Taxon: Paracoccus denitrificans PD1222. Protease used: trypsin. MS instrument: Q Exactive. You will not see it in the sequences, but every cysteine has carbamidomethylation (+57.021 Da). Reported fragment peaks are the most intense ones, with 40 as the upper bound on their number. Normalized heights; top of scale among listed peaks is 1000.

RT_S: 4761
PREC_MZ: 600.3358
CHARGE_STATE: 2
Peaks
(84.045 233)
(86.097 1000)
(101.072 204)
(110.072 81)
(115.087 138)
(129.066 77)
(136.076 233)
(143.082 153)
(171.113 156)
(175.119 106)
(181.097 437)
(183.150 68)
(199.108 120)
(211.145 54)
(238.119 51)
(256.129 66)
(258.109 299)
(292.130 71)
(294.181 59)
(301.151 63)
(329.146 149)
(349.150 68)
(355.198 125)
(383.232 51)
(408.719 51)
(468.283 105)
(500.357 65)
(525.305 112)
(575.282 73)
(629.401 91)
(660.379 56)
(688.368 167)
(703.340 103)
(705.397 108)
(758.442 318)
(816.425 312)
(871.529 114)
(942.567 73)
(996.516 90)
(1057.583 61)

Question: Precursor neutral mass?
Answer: The neutral mass is 1198.657 Da, from (m/z − 1.00728) × 2.

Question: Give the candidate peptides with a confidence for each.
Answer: AADAIEEVILR, 99%

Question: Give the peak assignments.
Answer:
84.045 immonium E-H2O
86.097 immonium L/I
115.087 a2
143.082 b2
175.119 y1
258.109 b3
301.151 a4
329.146 b4
500.357 y4
629.401 y5
758.442 y6
871.529 y7
942.567 y8
1057.583 y9

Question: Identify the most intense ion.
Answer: At m/z 86.097 the ion is immonium L/I, which denotes the immonium ion of leucine or isoleucine.

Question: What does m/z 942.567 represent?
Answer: The peak at m/z 942.567 is y8: the last 8 residues (AIEEVILR), charge 1+.

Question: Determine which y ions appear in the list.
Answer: y1, y4, y5, y6, y7, y8 and y9.